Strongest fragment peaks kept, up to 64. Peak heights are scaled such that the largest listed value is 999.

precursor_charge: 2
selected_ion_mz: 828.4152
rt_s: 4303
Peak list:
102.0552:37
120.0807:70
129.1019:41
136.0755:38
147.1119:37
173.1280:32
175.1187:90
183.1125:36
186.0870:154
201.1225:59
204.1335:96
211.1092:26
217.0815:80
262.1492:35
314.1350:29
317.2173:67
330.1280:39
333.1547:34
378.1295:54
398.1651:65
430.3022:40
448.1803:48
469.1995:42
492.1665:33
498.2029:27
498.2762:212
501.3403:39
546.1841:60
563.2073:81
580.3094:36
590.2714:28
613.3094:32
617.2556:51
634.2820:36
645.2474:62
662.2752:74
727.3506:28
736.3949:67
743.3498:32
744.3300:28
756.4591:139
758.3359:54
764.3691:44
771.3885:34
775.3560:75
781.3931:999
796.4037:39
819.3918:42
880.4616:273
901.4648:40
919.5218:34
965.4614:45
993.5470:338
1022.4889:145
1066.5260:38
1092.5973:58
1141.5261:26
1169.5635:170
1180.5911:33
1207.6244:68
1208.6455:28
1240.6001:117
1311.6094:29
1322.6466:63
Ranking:
1) LGM[+15.9949]GTNM[+15.9949]YPSAALLGK (prob. 0.90)
Modified residues: oxidation on M3 and oxidation on M7
Molecular formula: C71H118N18O23S2
Error: +6.0 ppm
Share of listed intensity explained: 13%
Cleavages seen: 9 of 15
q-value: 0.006
Identified fragments:
129.1019  y_1-H2O
136.0755  immonium Y
147.1119  y_1
204.1335  y_2
317.2173  y_3
430.3022  y_4
501.3403  y_5
743.3498  y_14 2+
756.4591  y_8
796.4037  prec-CH4SO 2+
819.3918  prec-H2O 2+
919.5218  y_9
1180.5911  y_11
Another precursor seems to contribute: ANFDDVLVPADHVSR (2+, m/z 827.91): y_1 175.1187, b_2 186.0870, y_2 262.1492, b_3 333.1547, b_4 448.1803, y_4 498.2762, b_5 563.2073, b_6 662.2752, b_7 775.3560, y_7 781.3931, y_8 880.4616, y_9 993.5470

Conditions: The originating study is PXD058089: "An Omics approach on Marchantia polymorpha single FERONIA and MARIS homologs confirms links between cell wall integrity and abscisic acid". Taxonomy: Marchantia polymorpha. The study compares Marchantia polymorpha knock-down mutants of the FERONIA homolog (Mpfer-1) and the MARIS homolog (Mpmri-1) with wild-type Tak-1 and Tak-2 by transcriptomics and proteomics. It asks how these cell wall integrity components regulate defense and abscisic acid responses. Proteolysis was carried out with trypsin. Instrument: Q Exactive Plus, HCD.